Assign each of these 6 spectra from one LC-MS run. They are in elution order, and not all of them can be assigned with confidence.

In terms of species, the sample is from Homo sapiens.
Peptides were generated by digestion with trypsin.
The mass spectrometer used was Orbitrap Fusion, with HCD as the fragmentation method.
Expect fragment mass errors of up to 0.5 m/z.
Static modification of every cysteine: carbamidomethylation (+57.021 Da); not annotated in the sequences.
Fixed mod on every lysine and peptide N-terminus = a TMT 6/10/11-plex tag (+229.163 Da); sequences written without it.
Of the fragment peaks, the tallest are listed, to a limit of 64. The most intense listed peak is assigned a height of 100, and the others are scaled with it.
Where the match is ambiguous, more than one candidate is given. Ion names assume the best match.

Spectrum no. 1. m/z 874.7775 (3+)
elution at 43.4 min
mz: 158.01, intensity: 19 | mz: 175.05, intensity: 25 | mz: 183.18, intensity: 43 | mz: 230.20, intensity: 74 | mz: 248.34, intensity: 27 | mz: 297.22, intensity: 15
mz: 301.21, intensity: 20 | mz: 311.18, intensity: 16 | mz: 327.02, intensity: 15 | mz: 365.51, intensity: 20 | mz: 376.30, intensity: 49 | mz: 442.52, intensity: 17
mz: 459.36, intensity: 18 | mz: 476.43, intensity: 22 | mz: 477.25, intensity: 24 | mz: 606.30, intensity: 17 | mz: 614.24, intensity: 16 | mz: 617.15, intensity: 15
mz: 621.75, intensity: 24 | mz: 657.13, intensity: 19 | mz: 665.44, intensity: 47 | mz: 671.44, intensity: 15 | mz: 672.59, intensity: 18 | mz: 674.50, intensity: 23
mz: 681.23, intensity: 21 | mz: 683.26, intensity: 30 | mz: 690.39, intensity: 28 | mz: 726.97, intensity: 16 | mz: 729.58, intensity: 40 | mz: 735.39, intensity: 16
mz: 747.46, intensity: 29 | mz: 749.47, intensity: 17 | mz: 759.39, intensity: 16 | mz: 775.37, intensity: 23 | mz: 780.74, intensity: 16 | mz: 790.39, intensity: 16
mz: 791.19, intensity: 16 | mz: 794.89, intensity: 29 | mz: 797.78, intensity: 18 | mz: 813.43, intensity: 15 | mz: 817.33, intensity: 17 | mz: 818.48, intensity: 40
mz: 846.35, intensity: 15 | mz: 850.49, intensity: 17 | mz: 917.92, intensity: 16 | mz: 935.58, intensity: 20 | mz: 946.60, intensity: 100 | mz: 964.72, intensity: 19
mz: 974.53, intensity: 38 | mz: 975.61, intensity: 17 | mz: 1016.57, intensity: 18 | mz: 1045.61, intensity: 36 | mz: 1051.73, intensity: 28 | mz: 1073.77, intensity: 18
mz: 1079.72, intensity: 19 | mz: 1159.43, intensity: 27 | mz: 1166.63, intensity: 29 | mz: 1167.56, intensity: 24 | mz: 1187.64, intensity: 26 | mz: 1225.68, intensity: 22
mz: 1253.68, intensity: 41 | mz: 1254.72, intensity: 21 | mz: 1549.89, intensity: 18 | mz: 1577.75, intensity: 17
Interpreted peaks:
| m/z | ion |
|---|---|
| 175.05 | y1 |
| 476.43 | y4 |
| 749.47 | y7 |
| 935.58 | y9 |
| 1079.72 | y11 |
| 1166.63 | y12 |
| 1253.68 | y13 |
| 1577.75 | y17 |
| 301.21 | b1 |
| 459.36 | b3 |
| 230.20 | b3²⁺ |
| 690.39 | b6 |
| 747.46 | b7 |
| 818.48 | b8 |
| 946.60 | b9 |
| 1045.61 | b10 |
| 1167.56 | y12 M+1 |
| 1254.72 | y13 M+1 |
Best hit: ASASGSGAQVGGPISSGSS(+27.99)ASSVTVTR
P(correct): 0.55
Could also be: ASASGSGAQVGGPISS(+27.99)GSSASSVTVTR, 0.10; ASASGSGAQVGGPISSGS(+27.99)SASSVTVTR, 0.10; ASASGSGAQVGGPISSGSSAS(+27.99)SVTVTR, 0.10
The site of the modification is ambiguous.

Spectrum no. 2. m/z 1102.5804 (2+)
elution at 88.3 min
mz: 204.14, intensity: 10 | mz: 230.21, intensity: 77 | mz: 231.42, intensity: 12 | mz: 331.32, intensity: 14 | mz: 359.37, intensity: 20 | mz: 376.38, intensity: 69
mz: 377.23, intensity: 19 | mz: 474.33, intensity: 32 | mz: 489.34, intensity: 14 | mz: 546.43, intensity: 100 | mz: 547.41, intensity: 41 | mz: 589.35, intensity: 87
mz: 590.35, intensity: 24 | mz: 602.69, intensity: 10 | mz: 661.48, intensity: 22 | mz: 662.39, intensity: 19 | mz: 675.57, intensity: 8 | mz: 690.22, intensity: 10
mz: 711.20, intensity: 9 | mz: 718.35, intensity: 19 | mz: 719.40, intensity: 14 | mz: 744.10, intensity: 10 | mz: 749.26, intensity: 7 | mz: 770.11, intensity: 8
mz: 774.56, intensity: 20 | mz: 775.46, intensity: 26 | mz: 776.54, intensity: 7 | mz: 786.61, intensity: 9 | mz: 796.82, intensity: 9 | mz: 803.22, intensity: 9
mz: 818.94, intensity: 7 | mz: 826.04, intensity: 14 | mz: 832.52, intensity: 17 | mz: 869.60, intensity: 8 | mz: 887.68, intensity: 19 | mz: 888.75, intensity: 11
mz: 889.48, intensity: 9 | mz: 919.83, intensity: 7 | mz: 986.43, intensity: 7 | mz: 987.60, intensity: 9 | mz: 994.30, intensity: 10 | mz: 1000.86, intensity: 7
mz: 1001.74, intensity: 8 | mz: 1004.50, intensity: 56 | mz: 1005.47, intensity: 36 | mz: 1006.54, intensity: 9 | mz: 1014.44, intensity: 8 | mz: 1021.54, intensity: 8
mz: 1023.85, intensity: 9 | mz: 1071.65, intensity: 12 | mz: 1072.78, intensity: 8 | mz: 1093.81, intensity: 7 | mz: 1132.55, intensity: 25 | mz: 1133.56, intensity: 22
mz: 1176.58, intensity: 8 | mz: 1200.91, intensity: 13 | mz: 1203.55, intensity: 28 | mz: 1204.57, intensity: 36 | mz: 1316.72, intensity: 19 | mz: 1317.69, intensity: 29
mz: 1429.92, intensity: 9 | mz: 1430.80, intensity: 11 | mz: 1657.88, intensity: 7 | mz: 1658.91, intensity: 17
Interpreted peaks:
| m/z | ion |
|---|---|
| 376.38 | y1 |
| 489.34 | y2 |
| 546.43 | y3 |
| 661.48 | y4 |
| 774.56 | y5 |
| 887.68 | y6 |
| 1000.86 | y7 |
| 1071.65 | y8 |
| 474.33 | b2 |
| 589.35 | b3 |
| 718.35 | b4 |
| 775.46 | b5 |
| 832.52 | b6 |
| 889.48 | b7 |
| 1004.50 | b8 |
| 1132.55 | b9 |
| 1203.55 | b10 |
| 1316.72 | b11 |
| 1657.88 | b14 |
| 869.60 | y6-H2O |
| 986.43 | b8-H2O |
| 331.32 | a1 |
| 359.37 | b1 or y1-NH3 |
| 377.23 | y1 M+1 |
| 547.41 | y3 M+1 |
| 590.35 | b3 M+1 |
| 776.54 | b5 M+1 |
| 888.75 | y6 M+1 |
| 1005.47 | b8 M+1 |
| 1072.78 | y8 M+1 |
| 1133.56 | b9 M+1 |
Best hit: EDDEGGGDQAIILDGIK picked at isotope +1
P(correct): 0.98
Calculated monoisotopic mass: 2202.1422 Da
Cleavages seen: 15 of 16

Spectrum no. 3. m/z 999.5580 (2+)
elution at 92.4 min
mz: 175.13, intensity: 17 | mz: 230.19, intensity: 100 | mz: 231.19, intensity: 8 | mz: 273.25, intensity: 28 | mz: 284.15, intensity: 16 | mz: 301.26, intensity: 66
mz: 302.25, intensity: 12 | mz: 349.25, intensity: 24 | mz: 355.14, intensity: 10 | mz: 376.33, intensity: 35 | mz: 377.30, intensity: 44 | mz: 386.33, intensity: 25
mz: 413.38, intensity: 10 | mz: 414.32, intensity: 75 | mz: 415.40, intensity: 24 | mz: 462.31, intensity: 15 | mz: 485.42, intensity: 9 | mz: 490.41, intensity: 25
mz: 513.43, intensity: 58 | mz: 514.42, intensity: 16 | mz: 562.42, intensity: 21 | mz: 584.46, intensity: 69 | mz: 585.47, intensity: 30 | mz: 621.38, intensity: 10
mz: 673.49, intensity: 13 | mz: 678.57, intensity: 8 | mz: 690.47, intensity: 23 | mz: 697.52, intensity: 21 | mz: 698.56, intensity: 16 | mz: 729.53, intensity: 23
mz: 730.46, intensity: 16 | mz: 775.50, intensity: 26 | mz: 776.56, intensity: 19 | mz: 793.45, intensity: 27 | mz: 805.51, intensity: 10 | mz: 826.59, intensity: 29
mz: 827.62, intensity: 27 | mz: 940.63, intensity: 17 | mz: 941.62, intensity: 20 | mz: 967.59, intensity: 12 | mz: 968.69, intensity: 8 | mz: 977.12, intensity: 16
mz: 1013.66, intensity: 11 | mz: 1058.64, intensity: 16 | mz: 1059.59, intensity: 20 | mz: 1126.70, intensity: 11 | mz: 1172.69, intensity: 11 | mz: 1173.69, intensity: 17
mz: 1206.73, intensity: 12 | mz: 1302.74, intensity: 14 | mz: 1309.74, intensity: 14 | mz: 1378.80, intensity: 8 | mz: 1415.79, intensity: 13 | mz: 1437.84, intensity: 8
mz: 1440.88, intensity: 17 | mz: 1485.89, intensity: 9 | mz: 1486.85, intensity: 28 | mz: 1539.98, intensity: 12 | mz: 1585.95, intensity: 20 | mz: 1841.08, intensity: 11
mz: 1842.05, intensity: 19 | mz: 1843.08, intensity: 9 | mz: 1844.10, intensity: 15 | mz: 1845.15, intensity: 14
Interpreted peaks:
| m/z | ion |
|---|---|
| 175.13 | y1 |
| 377.30 | y3 |
| 490.41 | y4 |
| 775.50 | y7 |
| 1058.64 | y10 |
| 1172.69 | y11 |
| 1485.89 | y14 |
| 301.26 | b1 |
| 414.32 | b2 |
| 513.43 | b3 |
| 584.46 | b4 |
| 697.52 | b5 |
| 826.59 | b6 |
| 940.63 | b7 |
| 1206.73 | b10-NH3 |
| 273.25 | a1 |
| 386.33 | a2 |
| 485.42 | a3 |
| 415.40 | b2 M+1 |
| 514.42 | b3 M+1 |
| 585.47 | b4 M+1 |
Best hit: AIVAIENPADVSVISS(+27.99)R
P(correct): 0.45
Could also be: AIVAIENPADVS(+27.99)VISSR, 0.25; AIVAIENPADVSVIS(+27.99)SR, 0.15
The site of the modification is ambiguous.

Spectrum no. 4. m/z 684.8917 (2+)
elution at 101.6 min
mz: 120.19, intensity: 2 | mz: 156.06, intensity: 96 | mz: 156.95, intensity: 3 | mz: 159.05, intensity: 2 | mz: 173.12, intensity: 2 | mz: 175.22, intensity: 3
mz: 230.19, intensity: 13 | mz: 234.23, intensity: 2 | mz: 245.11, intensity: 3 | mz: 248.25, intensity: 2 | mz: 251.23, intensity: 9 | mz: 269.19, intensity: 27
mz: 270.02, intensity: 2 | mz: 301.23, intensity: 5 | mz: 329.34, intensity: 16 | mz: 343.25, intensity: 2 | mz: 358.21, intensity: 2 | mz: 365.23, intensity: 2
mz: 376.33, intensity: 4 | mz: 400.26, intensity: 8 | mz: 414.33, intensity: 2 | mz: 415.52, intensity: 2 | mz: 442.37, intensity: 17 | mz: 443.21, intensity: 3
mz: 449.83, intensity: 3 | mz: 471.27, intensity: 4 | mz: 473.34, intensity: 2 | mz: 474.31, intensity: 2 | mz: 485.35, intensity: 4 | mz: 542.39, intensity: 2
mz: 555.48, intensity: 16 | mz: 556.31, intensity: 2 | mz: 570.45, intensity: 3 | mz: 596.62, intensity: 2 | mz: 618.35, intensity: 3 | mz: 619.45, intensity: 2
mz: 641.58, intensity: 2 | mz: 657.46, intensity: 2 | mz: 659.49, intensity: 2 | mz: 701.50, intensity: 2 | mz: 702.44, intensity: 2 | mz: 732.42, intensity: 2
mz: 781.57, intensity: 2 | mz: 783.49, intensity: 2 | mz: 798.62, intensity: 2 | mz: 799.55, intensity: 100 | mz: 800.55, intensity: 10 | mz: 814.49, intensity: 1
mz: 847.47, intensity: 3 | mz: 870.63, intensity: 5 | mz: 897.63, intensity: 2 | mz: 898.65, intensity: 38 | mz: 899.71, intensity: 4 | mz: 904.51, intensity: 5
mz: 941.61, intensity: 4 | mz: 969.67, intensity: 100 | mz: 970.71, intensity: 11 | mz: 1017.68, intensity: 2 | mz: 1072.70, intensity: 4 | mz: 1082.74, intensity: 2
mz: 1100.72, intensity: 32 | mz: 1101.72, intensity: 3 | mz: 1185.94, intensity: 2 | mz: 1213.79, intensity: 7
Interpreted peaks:
| m/z | ion |
|---|---|
| 156.06 | y1 |
| 269.19 | y2 |
| 400.26 | y3 |
| 471.27 | y4 |
| 570.45 | y5 |
| 343.25 | y6²⁺ |
| 329.34 | b1 |
| 442.37 | b2 |
| 555.48 | b3 |
| 799.55 | b5 |
| 898.65 | b6 |
| 969.67 | b7 |
| 1100.72 | b8 |
| 1213.79 | b9 |
| 251.23 | y2-H2O |
| 781.57 | b5-H2O |
| 301.23 | a1 |
| 414.33 | a2 |
| 870.63 | a6 |
| 941.61 | a7 |
| 1072.70 | a8 |
| 443.21 | b2 M+1 |
| 556.31 | b3 M+1 |
| 800.55 | b5 M+1 |
| 899.71 | b6 M+1 |
| 970.71 | b7 M+1 |
| 1101.72 | b8 M+1 |
Best hit: VILEDVAMLH
P(correct): 0.99
Calculated monoisotopic mass: 1367.7686 Da
Cleavages seen: 9 of 9

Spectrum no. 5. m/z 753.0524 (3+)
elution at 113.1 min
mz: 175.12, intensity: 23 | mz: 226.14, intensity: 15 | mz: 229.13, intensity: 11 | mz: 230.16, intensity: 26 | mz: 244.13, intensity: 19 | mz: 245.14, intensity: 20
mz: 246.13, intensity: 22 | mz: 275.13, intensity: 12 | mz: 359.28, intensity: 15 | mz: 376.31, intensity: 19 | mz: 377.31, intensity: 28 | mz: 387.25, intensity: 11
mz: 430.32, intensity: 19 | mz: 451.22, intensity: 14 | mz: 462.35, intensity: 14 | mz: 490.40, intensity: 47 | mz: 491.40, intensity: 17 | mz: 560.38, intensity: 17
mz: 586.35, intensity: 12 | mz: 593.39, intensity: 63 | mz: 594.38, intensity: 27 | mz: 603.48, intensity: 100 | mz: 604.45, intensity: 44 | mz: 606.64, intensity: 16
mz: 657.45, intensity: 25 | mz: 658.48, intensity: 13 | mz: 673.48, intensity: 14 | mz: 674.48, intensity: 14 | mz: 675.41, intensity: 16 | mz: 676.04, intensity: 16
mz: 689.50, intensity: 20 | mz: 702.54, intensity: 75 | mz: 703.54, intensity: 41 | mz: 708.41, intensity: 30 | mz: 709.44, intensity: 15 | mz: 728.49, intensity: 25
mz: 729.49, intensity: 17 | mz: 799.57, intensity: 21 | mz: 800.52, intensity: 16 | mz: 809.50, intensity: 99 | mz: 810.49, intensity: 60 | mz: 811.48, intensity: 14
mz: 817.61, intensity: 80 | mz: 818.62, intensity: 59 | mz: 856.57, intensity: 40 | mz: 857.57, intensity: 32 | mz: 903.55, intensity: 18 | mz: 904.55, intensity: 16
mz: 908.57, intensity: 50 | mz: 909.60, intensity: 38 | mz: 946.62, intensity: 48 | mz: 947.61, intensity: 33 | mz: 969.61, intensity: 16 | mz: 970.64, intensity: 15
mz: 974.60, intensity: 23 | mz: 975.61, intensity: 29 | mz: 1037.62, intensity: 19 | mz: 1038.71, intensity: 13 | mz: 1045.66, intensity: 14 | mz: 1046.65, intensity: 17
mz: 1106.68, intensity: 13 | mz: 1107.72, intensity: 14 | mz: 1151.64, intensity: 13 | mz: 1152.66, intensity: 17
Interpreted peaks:
| m/z | ion |
|---|---|
| 175.12 | y1 |
| 246.13 | y2 |
| 359.28 | y3 |
| 430.32 | y4 |
| 593.39 | y5 |
| 708.41 | y6 |
| 809.50 | y7 |
| 908.57 | y8 |
| 1037.62 | y9 |
| 1151.64 | y10 |
| 377.31 | b1 |
| 490.40 | b2 |
| 603.48 | b3 |
| 702.54 | b4 |
| 817.61 | b5 |
| 946.62 | b6 |
| 1106.68 | b7 |
| 675.41 | b9²⁺ |
| 799.57 | b5-H2O |
| 462.35 | a2 |
| 491.40 | b2 M+1 |
| 594.38 | y5 M+1 |
| 604.45 | b3 M+1 |
| 703.54 | b4 M+1 |
| 709.44 | y6 M+1 |
| 810.49 | y7 M+1 |
| 909.60 | y8 M+1 |
| 947.61 | b6 M+1 |
| 1038.71 | y9 M+1 |
Best hit: FILVDECNEVTDYAIAR
P(correct): 0.99
Calculated monoisotopic mass: 2256.1299 Da
Cleavages seen: 16 of 16

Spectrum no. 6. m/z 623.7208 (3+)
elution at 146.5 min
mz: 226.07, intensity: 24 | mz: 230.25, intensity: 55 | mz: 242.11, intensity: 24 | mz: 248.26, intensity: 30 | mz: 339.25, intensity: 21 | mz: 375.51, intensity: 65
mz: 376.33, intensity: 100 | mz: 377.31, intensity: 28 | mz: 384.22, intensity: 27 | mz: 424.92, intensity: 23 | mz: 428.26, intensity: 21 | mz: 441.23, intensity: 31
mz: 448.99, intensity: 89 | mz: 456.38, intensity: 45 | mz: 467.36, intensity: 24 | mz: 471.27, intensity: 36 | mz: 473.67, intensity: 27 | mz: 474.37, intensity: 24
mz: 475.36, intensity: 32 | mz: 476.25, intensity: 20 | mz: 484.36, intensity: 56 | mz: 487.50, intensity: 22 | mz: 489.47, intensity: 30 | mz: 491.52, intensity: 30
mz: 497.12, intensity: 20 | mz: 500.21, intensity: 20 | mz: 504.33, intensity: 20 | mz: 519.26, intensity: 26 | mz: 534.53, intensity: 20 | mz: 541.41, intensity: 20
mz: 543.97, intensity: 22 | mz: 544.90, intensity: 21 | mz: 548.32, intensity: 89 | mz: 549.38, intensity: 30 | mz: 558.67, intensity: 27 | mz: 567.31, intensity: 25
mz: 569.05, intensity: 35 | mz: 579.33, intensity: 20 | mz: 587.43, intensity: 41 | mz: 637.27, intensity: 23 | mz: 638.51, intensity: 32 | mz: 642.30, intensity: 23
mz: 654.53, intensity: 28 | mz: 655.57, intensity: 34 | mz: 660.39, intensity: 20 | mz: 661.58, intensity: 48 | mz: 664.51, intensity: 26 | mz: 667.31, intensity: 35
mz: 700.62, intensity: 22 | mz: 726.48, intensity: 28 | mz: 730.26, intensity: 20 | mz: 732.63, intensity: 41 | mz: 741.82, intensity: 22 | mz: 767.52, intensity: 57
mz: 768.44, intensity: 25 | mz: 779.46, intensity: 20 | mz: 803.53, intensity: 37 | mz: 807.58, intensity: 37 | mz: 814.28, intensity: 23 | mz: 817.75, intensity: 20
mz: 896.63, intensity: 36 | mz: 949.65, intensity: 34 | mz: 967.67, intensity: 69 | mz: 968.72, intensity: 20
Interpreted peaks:
| m/z | ion |
|---|---|
| 376.33 | y1 |
| 491.52 | y2 |
| 548.32 | y3 |
| 732.63 | y5 |
| 803.53 | y6 |
| 487.50 | y8²⁺ |
| 456.38 | b2 |
| 654.53 | b4 |
| 767.52 | b5 |
| 896.63 | b6 |
| 967.67 | b7 |
| 484.36 | b7²⁺ |
| 474.37 | y2-NH3 |
| 475.36 | b7-H2O²⁺ |
| 661.58 | b11²⁺ or y4 |
| 377.31 | y1 M+1 |
| 549.38 | y3 M+1 |
| 768.44 | b5 M+1 |
| 968.72 | b7 M+1 |
Best hit: ILPTLEAVAALGN(+0.98)K
P(correct): 0.99
Calculated monoisotopic mass: 1868.1388 Da
Cleavages seen: 10 of 13